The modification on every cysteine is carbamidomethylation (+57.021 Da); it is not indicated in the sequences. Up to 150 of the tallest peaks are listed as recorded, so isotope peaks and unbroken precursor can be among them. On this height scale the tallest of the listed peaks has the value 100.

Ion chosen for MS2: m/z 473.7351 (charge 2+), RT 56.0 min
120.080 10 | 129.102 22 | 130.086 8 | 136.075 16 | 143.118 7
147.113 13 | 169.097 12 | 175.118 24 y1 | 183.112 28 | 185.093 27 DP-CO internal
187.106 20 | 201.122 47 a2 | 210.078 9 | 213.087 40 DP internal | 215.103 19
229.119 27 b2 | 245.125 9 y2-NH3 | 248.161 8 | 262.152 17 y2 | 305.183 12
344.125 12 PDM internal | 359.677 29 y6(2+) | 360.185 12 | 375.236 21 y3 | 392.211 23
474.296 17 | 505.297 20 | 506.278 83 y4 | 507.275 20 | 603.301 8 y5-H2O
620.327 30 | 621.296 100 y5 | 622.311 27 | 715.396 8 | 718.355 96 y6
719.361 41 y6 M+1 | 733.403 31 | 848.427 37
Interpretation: LDPDMISR
Confidence: firm, 99%
Mass error: -3.5 ppm | Matched intensity: 59% | Bonds covered: 6 of 7 | Measured neutral mass: 945.456 Da

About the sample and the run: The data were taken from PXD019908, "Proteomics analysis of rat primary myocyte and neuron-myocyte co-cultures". The sample comes from Rattus norvegicus. Digestion protease: trypsin. The instrument in this experiment was Q Exactive.